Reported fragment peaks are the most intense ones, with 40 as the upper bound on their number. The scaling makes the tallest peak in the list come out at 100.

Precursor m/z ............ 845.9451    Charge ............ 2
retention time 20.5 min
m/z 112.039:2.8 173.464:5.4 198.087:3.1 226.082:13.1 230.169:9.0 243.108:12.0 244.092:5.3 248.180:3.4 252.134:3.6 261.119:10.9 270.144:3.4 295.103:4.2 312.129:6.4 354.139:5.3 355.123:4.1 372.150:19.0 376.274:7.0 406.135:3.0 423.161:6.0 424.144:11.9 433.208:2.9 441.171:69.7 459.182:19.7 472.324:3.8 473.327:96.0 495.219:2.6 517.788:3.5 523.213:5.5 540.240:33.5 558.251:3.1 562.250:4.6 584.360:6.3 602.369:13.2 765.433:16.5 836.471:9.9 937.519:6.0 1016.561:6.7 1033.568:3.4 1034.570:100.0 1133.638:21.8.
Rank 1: [+42.0106]-SNQSVVPTAYEPK[+229.1629]
Chance of being right: 0.99
PTMs: acetylation on the N-terminus and a TMT 6/10/11-plex tag on K13; Calculated mass: 1689.8777 Da; Precursor error: -1.2 ppm; Cleavages seen: 11 of 12; Protein match: NADP-dependent oxidoreductase domain-containing protein (CTHT_0073980, G0SI00); Location: 2-14; Protein's organism: Chaetomium thermophilum; Observed mass: 1689.876 Da
Peak assignments: 376.27 -> y1; 473.33 -> y2; 602.37 -> y3; 765.43 -> y4; 836.47 -> y5; 937.52 -> y6; 1034.57 -> y7; 517.79 -> y7^2; 1133.64 -> y8; 244.09 -> b2; 372.15 -> b3; 459.18 -> b4; 558.25 -> b5; 584.36 -> y3-H2O; 1016.56 -> y7-H2O; 226.08 -> b2-H2O; 354.14 -> b3-H2O; 355.12 -> b3-NH3; 441.17 -> b4-H2O; 540.24 -> b5-H2O; 243.11 -> int(NQ); 252.13 -> int(PTA-H2O); 270.14 -> int(PTA); 433.21 -> int(PTAY); 562.25 -> int(PTAYE); 230.17 -> cleaved tag

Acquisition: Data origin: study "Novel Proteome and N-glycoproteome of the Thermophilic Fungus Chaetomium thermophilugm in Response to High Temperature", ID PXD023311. The sample material stems from Thermochaetoides thermophila. Protease: trypsin. The measurements used Q Exactive Plus as the mass spectrometer and HCD for fragmentation.